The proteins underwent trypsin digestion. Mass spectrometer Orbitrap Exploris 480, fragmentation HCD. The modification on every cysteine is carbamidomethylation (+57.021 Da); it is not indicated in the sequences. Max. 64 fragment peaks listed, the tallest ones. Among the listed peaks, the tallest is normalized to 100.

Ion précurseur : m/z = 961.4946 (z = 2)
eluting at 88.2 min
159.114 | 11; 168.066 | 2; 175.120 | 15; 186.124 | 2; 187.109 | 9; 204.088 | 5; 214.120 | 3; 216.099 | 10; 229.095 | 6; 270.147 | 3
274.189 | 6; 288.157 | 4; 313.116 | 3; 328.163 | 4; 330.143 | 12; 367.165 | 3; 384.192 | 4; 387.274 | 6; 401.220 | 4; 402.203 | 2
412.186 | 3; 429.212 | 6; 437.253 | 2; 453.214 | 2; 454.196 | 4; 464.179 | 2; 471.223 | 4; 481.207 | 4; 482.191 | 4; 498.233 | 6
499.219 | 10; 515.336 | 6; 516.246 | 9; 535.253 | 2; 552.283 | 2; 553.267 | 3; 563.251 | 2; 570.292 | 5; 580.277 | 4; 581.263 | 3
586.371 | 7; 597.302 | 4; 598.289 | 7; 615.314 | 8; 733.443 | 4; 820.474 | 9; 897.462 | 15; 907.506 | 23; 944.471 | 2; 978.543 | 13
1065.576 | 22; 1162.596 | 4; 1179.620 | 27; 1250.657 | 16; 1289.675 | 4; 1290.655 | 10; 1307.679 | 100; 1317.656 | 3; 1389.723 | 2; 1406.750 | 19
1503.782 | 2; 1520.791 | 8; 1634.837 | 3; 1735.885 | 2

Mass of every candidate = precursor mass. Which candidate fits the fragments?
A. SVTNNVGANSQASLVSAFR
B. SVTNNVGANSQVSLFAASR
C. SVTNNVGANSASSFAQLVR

C, namely SVTNNVGANSASSFAQLVR. The counts of b and y ions that match are 15 for A, 15 for B and 22 for C.

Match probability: 99%
Peak labels: {"159.114": "a2", "175.120": "y1", "186.124": "int NV-CO", "187.109": "b2", "214.120": "int NV", "216.099": "int TN", "229.095": "int NN", "270.147": "b3-H2O", "274.189": "y2", "288.157": "b3", "328.163": "int NNV", "330.143": "int TNN", "384.192": "b4-H2O", "387.274": "y3", "402.203": "b4", "429.212": "int VTNN", "498.233": "b5-H2O", "499.219": "b5-NH3", "515.336": "y4", "516.246": "b5", "586.371": "y5", "597.302": "b6-H2O", "598.289": "b6-NH3", "615.314": "b6", "733.443": "y6", "820.474": "y7", "907.506": "y8", "978.543": "y9", "1065.576": "y10", "1162.596": "y11-NH3", "1179.620": "y11", "1250.657": "y12", "1289.675": "y13-H2O", "1290.655": "y13-NH3", "1307.679": "y13", "1389.723": "y14-NH3", "1406.750": "y14", "1520.791": "y15", "1634.837": "y16", "1735.885": "y17"}